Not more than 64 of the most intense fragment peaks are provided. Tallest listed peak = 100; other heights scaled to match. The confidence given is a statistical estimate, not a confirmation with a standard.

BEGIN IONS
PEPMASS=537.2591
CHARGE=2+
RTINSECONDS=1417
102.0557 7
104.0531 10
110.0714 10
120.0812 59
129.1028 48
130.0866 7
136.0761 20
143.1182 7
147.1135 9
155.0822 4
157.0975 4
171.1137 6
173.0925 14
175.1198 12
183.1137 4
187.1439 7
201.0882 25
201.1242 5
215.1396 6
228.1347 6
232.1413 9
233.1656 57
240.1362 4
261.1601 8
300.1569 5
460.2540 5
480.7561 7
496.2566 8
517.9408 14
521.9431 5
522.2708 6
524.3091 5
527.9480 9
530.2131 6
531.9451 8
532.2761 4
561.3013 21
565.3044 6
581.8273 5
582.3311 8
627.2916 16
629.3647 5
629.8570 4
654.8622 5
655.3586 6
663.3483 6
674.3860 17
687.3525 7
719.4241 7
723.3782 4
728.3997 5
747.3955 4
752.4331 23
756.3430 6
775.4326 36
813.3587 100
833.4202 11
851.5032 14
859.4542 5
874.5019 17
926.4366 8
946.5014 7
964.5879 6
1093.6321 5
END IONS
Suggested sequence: FIGEMSYAR
Match confidence: very strong, 99%
Modifications: none; Calculated monoisotopic mass: 1072.5012 Da; Precursor error: +2.3 ppm; Explained intensity: 39%; Bond coverage: 6 of 8; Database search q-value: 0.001; Protein: CRISPR-associated exonuclease Cas4 (SAMN02745219_03419, A0A1M6MF37); Residues: 52-60; Observed mass: 1072.504 Da; Stretches of unproven order: S6-A8
Peak labels: 175.1198 [y1]; 496.2566 [y4]; 627.2916 [y5]; 756.3430 [y6]; 813.3587 [y7]; 926.4366 [y8]; 261.1601 [b2]; 233.1656 [a2]; 102.0557 [imm. E]; 104.0531 [imm. M]; 120.0812 [imm. F]; 136.0761 [imm. Y]
Probably co-isolated: AEVTLTIDGR/2 at m/z 537.80, with 201.0882 [b2]; 232.1413 [y2]; 300.1569 [b3]; 460.2540 [y4]; 561.3013 [y5]; 674.3860 [y6]; 775.4326 [y7]; 874.5019 [y8]

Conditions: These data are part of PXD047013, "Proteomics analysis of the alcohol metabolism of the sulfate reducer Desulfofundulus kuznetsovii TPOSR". Sample species: Desulfofundulus sp. TPOSR. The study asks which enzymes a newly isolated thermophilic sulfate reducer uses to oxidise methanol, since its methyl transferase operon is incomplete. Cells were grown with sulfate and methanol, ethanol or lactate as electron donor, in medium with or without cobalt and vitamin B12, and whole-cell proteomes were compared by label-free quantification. Experimental condition: strain: TPOSR (DSM 110707); genome: GCF_011393055.1; material: cells; treatment: lactate (20 mM) as electron donor; time: mid-exponential phase. Proteolysis was carried out with trypsin. The measurements used Orbitrap Exploris 480 as the mass spectrometer and HCD for fragmentation.